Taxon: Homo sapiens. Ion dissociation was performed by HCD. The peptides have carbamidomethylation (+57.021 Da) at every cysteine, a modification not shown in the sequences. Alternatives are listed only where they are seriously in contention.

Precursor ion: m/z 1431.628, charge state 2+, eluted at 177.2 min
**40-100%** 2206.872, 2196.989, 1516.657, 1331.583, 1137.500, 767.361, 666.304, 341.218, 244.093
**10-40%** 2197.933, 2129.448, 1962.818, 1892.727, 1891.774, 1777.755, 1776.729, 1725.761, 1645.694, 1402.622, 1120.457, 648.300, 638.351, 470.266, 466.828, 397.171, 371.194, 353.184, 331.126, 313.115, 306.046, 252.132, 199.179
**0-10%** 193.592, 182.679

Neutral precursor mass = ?
Neutral mass = 2 × (m/z − 1.00728) = 2861.241 Da.

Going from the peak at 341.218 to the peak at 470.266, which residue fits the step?
With a residue mass of 129.043, glutamate (E) matches the gap of 129.048.

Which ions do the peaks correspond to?
397.171 = y3; 666.304 = y6; 767.361 = y7; 1137.500 = y11; 1331.583 = y13; 1402.622 = y14; 1516.657 = y15; 1645.694 = y16; 1776.729 = y17; 1891.774 = y18; 1962.818 = y19; 2206.872 = y21; 341.218 = b3; 470.266 = b4; 1725.761 = b16; 648.300 = y6-18; 638.351 = b6-18; 199.179 = a2; 244.093 = NE internal; 313.115 = NES-18 internal; 331.126 = NES internal; 371.194 = TPTA internal

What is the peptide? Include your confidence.
#1 LINESVDEADMENAGHPSADTPTATNY (0.99)

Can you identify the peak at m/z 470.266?
The peak at m/z 470.266 is the ion b4, which here means the first 4 residues (LINE), charge 1+.

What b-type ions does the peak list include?
b3, b4 and b16.

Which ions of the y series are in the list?
y3, y6, y7, y11, y13, y14, y15, y16, y17, y18, y19 and y21.

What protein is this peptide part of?
Ran-binding protein 3 (RANBP3, Q9H6Z4), residues 272 to 298.